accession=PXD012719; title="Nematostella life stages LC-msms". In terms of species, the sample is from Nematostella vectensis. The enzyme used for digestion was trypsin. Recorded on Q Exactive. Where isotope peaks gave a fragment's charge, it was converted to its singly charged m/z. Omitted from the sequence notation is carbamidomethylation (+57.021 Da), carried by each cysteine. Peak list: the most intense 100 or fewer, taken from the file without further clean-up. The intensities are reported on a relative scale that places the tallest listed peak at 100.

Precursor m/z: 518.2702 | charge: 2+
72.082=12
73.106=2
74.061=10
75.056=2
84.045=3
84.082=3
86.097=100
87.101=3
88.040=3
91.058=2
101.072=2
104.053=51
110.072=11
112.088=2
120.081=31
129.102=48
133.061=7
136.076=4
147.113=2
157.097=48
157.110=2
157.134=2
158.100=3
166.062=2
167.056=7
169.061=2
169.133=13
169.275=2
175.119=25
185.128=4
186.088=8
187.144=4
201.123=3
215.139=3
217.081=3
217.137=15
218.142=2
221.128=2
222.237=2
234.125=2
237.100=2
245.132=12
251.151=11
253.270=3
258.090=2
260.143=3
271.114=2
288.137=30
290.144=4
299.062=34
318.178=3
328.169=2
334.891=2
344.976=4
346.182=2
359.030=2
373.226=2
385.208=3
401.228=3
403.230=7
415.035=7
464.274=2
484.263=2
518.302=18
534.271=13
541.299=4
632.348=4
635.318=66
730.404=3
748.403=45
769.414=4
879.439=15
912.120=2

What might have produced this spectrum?
[Carbamyl]-LMITMLDR
Confidence in the match: fairly confident, 85%
Not ruled out: none of these - doubtful, 15%

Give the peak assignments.
175.119 y_1 | 290.144 y_2 | 403.230 y_3 | 534.271 y_4 | 635.318 y_5 | 748.403 y_6 | 879.439 y_7 | 157.097 b_1 | 288.137 b_2 | 157.110 y_1-H2O | 484.263 b_4-H2O | 129.102 a_1 | 260.143 a_2 | 373.226 a_3 | 187.144 internal-IT-CO | 215.139 internal-IT | 217.137 internal-MI-CO | 245.132 internal-MI | 328.169 internal-MIT-H2O | 346.182 internal-MIT | 74.061 T immonium | 86.097 L/I immonium | 88.040 D immonium | 104.053 M immonium | 112.088 R-NH3 immonium | 87.101 L/I immonium isotope | 158.100 b_1 isotope | 218.142 internal-MI-CO isotope

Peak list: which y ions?
y1, y2, y3, y4, y5, y6 and y7.

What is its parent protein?
EF-hand domain-containing protein (NEMVEDRAFT_v1g81972, A7RI54), residues 46 to 53.

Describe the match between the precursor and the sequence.
The computed m/z is 518.2699; the error is therefore +0.6 ppm.